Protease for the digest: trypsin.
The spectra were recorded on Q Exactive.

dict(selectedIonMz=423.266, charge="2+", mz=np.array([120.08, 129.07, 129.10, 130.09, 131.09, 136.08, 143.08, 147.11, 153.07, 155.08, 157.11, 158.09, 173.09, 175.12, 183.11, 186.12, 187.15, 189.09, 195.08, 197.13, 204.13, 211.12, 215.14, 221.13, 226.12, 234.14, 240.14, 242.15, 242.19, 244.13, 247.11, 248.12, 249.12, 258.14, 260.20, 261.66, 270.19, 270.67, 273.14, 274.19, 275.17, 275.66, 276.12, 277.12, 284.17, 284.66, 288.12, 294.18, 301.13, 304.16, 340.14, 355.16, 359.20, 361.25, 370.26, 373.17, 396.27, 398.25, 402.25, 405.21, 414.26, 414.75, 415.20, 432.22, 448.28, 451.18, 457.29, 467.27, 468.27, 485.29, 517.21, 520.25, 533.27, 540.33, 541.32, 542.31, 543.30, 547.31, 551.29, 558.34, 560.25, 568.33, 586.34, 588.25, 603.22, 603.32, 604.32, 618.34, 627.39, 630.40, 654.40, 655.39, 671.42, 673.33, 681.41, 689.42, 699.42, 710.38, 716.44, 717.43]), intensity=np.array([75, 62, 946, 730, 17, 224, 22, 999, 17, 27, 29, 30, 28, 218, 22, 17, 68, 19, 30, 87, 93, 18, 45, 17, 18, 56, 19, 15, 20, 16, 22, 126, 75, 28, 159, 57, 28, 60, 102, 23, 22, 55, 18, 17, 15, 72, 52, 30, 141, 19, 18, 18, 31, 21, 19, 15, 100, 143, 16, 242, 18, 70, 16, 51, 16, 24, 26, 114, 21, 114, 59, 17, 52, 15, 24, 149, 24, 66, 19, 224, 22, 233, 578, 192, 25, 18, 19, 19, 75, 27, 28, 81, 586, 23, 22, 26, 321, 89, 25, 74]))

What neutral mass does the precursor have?
The calculation (m/z − 1.00728) × 2 returns 844.517 Da.

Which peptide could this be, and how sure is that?
RLQSTLK
Confidence in the match: 0.99

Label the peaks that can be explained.
129.10 y1-H2O | 130.09 y1-NH3 | 131.09 y1-NH3+i | 147.11 y1 | 187.15 int TL-CO | 189.09 int ST | 197.13 int TL-H2O | 215.14 int TL | 234.14 b4-H2O^2 | 242.19 y2-H2O | 260.20 y2 | 270.19 b2 | 284.66 b5-H2O^2 | 361.25 y3 | 370.26 a3 | 398.25 b3 | 414.26 precursor-H2O^2 | 414.75 precursor-NH3^2 | 448.28 y4 | 457.29 a4 | 467.27 b4-H2O | 485.29 b4 | 558.34 a5 | 568.33 b5-H2O | 586.34 b5 | 671.42 a6 | 681.41 b6-H2O | 689.42 y6 | 699.42 b6

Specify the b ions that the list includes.
b2, b3, b4, b5 and b6.